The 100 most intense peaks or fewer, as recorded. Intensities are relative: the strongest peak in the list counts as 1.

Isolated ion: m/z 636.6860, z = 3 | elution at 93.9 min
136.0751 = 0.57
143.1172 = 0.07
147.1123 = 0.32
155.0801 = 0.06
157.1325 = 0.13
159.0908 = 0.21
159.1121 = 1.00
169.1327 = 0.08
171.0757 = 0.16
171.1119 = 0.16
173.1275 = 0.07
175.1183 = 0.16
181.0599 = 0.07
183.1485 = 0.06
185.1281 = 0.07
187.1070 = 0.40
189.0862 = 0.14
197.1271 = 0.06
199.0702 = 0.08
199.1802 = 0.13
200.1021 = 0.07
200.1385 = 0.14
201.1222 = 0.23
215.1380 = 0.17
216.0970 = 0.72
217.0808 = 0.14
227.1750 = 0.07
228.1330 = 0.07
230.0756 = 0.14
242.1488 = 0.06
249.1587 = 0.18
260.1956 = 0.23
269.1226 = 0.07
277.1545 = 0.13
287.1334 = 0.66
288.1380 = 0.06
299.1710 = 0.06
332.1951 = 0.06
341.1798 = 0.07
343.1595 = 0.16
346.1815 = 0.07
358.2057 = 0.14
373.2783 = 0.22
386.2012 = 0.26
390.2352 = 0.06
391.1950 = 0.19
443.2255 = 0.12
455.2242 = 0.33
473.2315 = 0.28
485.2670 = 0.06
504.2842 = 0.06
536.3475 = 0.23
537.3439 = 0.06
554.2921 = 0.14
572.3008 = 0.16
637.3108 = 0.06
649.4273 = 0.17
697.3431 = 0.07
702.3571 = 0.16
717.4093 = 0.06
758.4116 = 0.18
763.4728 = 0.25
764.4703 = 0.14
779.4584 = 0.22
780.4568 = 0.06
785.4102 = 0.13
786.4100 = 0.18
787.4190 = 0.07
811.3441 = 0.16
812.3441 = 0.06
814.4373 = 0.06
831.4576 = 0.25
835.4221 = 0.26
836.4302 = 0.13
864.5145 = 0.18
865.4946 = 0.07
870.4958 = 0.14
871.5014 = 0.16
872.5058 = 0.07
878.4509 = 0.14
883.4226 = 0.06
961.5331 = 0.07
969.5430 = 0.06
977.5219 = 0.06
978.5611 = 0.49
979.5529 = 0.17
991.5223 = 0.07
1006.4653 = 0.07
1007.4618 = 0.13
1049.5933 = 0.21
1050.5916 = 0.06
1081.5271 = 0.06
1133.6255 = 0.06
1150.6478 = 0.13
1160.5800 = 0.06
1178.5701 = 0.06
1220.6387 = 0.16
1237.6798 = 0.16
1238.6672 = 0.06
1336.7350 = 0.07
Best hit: SVSQAVVSTANTNLYLIK
Conf.: secure
Formula: C84H142N22O28 | Calculated monoisotopic mass: 1907.0364 Da | Explained intensity: 62% | Backbone bonds with an ion: 14 of 17
Assigned peaks:
y1	147.1123
y2	260.1956
y3	373.2783
y4	536.3475
y5	649.4273
y6	763.4728
y7	864.5145
y8	978.5611
y9	1049.5933
y10	1150.6478
y11	1237.6798
y12	1336.7350
b2	187.1070
b5	473.2315
b6	572.3008
b8	758.4116
y8-NH3	961.5331
y10-NH3	1133.6255
y11-NH3	1220.6387
b5-H2O	455.2242
b6-H2O	554.2921
a2	159.1121
int. AV-CO	143.1172
int. ST-H2O	171.0757
int. AV	171.1119
int. ST	189.0862
int. LI-CO	199.1802
int. QA	200.1021
int. NL-CO	200.1385
int. SQ	216.0970
int. LI	227.1750
int. NL	228.1330
int. LY-CO	249.1587
int. SQA-H2O	269.1226
int. LY	277.1545
int. SQA	287.1334
int. QAV	299.1710
int. VSQA	386.2012
int. LYL	390.2352
int. NLY	391.1950
int. NTNL	443.2255
immonium Y	136.0751
int. SQA 13C	288.1380
y6 13C	764.4703
y9 13C	1050.5916

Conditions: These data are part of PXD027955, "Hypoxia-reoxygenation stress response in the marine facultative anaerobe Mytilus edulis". The sample originates from Mytilus edulis. Sample details: material: digestive gland mitochondria; extract: phosphoprotein enrichment; treatment: hypoxia-reoxygenation (10 min anoxia, 15 min reoxygenation). Digestion: trypsin. Acquisition was done on Q Exactive.